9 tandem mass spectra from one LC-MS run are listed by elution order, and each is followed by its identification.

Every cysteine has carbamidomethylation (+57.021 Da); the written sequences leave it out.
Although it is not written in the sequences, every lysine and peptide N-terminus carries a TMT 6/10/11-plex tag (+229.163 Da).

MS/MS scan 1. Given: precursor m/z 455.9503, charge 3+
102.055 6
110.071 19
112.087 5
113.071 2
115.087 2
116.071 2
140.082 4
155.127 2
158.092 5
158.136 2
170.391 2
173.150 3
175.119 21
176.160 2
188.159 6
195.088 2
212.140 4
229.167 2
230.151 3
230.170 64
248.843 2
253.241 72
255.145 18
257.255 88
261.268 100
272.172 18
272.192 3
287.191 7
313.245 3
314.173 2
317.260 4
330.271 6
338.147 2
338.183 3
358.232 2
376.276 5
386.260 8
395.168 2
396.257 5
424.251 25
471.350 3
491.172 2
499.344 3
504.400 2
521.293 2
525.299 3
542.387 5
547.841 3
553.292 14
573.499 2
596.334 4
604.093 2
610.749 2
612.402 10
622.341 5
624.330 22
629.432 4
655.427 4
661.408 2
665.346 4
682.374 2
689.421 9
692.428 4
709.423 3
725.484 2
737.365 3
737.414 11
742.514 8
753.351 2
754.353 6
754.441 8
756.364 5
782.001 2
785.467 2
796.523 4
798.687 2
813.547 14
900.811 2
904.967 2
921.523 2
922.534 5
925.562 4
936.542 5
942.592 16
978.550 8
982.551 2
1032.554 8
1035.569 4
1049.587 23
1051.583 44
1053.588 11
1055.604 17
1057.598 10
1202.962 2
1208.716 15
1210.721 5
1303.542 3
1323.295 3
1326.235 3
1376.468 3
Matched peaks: y1 175.119; y2 272.172; y3 629.432; y4 742.514; y5 813.547; y6 942.592; b1 287.191; b2 424.251; b3 553.292; b4 624.330; b5 737.414; b6(2+) 547.841; y1-NH3 158.092; y2-NH3 255.145; y3-NH3 612.402; y4-NH3 725.484; y5-NH3 796.523; y6-NH3 925.562; a2 396.257; a3 525.299; a4 596.334; a5 709.423; int(EAL) 314.173; int(HEA) 338.147; int(ALK) 542.387; E immonium 102.055; H immonium 110.071; R-NH3 immonium 112.087; tag ion 230.170
Interpretation: GHEALKPR (very strong, 99%)
Protein: Lethal(2) giant larvae protein (MGAL_10B072131, A0A8B6C4P6)

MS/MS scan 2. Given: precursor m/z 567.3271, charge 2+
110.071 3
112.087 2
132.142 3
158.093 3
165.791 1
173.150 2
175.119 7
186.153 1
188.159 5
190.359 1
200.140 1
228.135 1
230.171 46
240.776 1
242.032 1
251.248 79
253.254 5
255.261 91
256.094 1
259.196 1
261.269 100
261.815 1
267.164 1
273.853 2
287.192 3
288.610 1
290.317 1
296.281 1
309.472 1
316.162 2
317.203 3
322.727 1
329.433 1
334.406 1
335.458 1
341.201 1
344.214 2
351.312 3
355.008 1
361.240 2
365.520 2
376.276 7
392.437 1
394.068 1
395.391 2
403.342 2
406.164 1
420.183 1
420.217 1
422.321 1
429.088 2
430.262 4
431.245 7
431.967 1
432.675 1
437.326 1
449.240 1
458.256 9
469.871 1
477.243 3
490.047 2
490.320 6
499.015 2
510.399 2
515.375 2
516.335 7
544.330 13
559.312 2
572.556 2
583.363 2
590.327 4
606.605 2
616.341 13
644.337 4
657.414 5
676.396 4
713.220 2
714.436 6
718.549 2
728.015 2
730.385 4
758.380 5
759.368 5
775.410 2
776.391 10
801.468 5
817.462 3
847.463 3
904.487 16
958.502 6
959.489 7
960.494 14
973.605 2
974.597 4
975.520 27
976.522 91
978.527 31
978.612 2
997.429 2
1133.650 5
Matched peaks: y1 175.119; y4 420.217; y5 477.243; y6 590.327; y8 817.462; b1 317.203; b2 431.245; b3 544.330; b4 657.414; b5 714.436; b6 801.468; y1-NH3 158.093; y3-NH3 316.162; a3 516.335; parent 1133.650; R-NH3 immonium 112.087; tag ion 230.171
Interpretation: SNLIGSASR (strong, 90%)
Protein: Dynein axonemal intermediate chain 4 (MGAL_10B011448, A0A8B6H5P5)

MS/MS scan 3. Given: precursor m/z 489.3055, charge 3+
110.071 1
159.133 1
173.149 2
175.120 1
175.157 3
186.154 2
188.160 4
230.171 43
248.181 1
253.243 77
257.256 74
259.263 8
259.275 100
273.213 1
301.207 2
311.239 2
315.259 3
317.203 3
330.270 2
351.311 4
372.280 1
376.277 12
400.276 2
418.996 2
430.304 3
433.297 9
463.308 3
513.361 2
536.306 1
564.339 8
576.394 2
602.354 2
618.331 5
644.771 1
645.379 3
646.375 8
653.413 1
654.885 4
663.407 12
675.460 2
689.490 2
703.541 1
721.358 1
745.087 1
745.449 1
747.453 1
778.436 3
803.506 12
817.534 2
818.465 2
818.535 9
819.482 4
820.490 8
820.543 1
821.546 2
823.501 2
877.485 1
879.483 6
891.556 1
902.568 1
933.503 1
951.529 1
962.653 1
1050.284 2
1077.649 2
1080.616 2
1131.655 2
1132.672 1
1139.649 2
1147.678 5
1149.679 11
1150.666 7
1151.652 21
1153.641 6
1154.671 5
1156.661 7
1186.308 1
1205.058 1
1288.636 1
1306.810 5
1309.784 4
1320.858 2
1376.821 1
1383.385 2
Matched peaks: y1 376.277; y2 433.297; y3 564.339; y4 663.407; y5 778.436; y6 879.483; b3 803.506; b4 902.568; y4-NH3 646.375; tag ion 230.171
Interpretation: KTDVMGK (strong, 90%)
Protein: Endophilin-A (MGAL_10B082598, A0A8B6HC05)

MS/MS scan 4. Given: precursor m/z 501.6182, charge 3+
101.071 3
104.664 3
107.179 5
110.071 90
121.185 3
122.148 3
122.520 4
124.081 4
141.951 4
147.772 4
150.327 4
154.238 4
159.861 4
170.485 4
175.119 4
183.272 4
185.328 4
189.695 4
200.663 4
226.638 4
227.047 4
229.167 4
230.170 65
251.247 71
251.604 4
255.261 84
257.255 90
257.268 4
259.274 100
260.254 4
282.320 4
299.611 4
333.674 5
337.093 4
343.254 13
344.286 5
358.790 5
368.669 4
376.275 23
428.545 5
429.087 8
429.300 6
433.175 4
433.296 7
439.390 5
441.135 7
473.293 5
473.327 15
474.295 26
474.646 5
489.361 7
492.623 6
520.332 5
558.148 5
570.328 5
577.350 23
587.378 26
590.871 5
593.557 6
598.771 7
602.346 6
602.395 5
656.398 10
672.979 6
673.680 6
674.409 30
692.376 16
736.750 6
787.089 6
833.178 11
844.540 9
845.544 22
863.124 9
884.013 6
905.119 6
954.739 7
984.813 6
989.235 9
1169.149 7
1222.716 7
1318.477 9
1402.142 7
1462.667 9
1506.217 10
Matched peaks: y1 376.275; y2 433.296; y3 520.332; y4 577.350; y5 692.376; b1 343.254; b2 474.295; b3 587.378; b4 674.409; b4-H2O 656.398; H immonium 110.071; tag ion 230.170
Interpretation: LMLSHDGSGK (very strong, 99%)
Protein: Phosphotransferase (MGAL_10B064361, A0A8B6EG96)

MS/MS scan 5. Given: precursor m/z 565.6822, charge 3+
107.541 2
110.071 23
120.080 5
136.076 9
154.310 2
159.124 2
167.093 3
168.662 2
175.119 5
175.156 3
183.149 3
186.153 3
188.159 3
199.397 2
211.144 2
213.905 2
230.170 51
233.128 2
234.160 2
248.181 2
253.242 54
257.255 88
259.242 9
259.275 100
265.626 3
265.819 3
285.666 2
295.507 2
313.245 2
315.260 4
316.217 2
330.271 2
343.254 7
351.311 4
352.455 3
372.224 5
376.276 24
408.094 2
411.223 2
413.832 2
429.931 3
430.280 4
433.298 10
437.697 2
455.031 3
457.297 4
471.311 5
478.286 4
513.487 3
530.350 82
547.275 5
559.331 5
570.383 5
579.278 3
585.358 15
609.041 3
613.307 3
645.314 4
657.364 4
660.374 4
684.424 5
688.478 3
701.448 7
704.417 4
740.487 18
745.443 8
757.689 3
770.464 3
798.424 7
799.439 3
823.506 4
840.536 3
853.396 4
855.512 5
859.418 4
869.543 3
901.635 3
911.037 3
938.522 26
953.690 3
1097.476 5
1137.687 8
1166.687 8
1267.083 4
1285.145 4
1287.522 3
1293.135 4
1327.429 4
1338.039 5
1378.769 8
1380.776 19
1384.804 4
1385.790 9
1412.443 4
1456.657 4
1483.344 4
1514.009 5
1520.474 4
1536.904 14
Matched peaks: y1 376.276; y2 433.298; y3 530.350; y5 740.487; y6 855.512; b1 343.254; b2 471.311; b3 585.358; b4 684.424; b5-NH3 823.506; b6-NH3 938.522; a1 315.260; tag ion 230.170
Interpretation: IQNVRDPIPGK (very strong, 99%)
Protein: Hemicentin (MGAL_10B014666, A0A8B6H3R2)

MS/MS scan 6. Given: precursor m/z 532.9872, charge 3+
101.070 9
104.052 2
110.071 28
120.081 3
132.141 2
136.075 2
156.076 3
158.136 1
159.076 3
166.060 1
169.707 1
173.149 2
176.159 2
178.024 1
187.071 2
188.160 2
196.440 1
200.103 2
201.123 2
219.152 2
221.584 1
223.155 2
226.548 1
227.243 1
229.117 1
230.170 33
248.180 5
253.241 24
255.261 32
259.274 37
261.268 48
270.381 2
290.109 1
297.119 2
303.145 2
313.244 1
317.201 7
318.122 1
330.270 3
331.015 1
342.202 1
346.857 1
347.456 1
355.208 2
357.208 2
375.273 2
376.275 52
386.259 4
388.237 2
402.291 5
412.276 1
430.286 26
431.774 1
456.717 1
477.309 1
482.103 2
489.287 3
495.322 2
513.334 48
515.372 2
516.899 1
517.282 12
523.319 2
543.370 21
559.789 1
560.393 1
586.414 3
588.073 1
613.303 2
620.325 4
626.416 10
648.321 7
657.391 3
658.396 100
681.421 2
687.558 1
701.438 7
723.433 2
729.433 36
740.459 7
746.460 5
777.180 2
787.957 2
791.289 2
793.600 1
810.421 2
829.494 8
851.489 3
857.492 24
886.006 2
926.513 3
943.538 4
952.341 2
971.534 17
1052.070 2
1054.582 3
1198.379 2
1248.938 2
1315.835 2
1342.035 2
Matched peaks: y1 376.275; y2 513.334; y3 626.416; y4 740.459; y7 1054.582; b1 317.201; b2 430.286; b3 543.370; b4 658.396; b5 729.433; b6 857.492; b7 971.534; y2-H2O 495.322; y4-NH3 723.433; y5-NH3 851.489; b2-H2O 412.276; a2 402.291; a3 515.372; a5 701.438; a6 829.494; a7 943.538; int(DA-CO) 159.076; int(DA) 187.071; int(AQ) 200.103; int(ID-CO) 201.123; int(ID) 229.117; int(LID) 342.202; Q immonium 101.070; H immonium 110.071; tag ion 230.170
Interpretation: SLIDAQNLHK (very strong, 99%)
Protein: Spectrin beta (MGAL_10B018928, A0A8B6F9T9)

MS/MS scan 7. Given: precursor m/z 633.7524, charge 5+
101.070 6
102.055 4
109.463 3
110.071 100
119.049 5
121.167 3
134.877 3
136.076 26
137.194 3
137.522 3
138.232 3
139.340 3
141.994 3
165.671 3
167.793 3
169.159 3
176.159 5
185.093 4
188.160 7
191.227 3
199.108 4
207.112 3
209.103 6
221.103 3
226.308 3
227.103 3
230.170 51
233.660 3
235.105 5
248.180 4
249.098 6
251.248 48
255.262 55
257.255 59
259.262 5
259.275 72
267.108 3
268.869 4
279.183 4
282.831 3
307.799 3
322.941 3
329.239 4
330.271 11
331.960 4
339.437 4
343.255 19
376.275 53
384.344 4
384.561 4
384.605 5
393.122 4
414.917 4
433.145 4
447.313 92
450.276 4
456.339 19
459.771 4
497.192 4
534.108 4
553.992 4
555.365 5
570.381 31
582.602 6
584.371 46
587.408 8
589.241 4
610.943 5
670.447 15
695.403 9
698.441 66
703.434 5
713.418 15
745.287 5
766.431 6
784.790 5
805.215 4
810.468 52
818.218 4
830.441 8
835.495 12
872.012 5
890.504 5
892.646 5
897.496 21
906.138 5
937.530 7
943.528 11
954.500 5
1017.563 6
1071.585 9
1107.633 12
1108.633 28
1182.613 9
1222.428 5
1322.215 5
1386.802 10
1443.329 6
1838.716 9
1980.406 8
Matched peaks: y1 376.275; y2 447.313; y3 584.371; y4 713.418; y5 810.468; y6 897.496; b1 343.255; b2 456.339; b3 570.381; b4 698.441; b5 835.495; y4-H2O 695.403; a4 670.447; int(SP) 185.093; int(PE-CO) 199.108; int(AY-CO) 207.112; int(HA) 209.103; int(PE) 227.103; int(AY) 235.105; int(EH-H2O) 249.098; int(EH) 267.108; Q immonium 101.070; E immonium 102.055; H immonium 110.071; Y immonium 136.076; tag ion 230.170
Interpretation: LLNQHQQLKDEIDAYSPEHAK (very strong, 99%)
Protein: Spectrin beta chain (MGAL_10B079156, A0A8B6DFL6)

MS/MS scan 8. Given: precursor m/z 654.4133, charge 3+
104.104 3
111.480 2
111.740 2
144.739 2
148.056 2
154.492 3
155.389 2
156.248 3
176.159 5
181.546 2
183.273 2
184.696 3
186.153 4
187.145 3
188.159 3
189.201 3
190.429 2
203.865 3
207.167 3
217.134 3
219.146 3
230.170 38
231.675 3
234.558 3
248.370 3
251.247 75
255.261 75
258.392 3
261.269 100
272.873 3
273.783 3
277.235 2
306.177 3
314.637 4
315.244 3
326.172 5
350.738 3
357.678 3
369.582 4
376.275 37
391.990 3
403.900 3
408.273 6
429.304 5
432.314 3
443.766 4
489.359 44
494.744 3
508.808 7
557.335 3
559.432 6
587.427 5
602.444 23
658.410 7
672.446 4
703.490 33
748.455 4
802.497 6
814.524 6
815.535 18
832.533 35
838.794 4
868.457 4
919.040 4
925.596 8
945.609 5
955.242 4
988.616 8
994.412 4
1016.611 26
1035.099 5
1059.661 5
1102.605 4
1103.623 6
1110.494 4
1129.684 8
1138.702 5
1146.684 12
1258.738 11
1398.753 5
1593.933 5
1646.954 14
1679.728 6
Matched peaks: y1 376.275; y2 489.359; y3 602.444; y4 703.490; y5 832.533; y6 945.609; y7 1059.661; y8 1146.684; b1 587.427; b3 815.535; b3(2+) 408.273; b5 1016.611; b5(2+) 508.808; b6 1129.684; b7 1258.738; y5-H2O 814.524; a1 559.432; a5 988.616; tag ion 230.170
Interpretation: KLDSNIETLLK (very strong, 99%)

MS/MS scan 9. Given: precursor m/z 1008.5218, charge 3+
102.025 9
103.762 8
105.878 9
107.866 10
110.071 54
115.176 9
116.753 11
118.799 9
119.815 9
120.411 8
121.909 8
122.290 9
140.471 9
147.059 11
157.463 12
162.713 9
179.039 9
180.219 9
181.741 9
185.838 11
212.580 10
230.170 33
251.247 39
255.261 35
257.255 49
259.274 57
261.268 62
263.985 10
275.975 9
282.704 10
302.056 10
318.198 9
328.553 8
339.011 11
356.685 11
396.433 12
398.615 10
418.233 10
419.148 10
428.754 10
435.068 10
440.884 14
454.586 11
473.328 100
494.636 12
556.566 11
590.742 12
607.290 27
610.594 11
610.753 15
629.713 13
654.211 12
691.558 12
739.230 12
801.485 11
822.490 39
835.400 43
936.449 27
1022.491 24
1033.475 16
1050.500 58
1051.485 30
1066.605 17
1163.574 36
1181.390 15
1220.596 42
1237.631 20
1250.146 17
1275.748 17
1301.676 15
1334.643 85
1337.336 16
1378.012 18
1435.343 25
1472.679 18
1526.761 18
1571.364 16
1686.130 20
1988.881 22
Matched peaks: y2 473.328; y5 822.490; y10 1275.748; b3 607.290; b5 835.400; b6 936.449; b7 1050.500; b8 1163.574; b9 1220.596; b10 1334.643; a7 1022.491; H immonium 110.071; tag ion 230.170
Interpretation: FDDVETNIGNHYNPLSGVFTTPK (strong, 90%)
Protein: Putative C1q domain containing protein MgC1q17 (MgC1q17, F0V454)

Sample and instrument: Sample species: Mytilus galloprovincialis. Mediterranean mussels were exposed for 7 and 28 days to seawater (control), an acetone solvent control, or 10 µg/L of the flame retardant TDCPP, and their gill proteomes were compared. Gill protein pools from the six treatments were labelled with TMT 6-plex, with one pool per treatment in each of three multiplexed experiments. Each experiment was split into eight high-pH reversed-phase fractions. Sample details: run type: fraction series; material: gills; mixed conditions: control, solvent control (acetone) and TDCPP 10 µg/L at 7 and 28 days; extract: high pH reversed-phase peptide fraction; fraction: fraction 6. Peptides were produced with trypsin as the protease. Instrument: LTQ Orbitrap Elite.